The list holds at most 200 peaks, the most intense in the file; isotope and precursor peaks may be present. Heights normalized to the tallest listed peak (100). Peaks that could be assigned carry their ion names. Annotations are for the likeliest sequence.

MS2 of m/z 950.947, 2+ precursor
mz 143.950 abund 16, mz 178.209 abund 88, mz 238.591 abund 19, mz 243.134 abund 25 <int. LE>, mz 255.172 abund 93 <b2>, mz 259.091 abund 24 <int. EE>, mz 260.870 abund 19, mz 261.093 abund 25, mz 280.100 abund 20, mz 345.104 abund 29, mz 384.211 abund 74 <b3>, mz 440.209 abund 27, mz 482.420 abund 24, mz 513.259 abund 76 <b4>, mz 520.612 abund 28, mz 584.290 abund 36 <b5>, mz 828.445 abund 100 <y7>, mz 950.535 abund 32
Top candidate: [Formyl]-ILEEAMENDPDNLIEK (0.40)

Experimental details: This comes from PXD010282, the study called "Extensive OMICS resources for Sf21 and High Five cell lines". The study's record names Spodoptera frugiperda and Trichoplusia ni. Recorded for this sample: strain: High Five; material: cells; extract: tryptic peptides, high pH reversed-phase prefractionated; method: MaxQuant Andromeda peak list, HCD FTMS. The digest was prepared with trypsin. Fragment m/z values are singly charged equivalents where a charge could be assigned, and as recorded otherwise.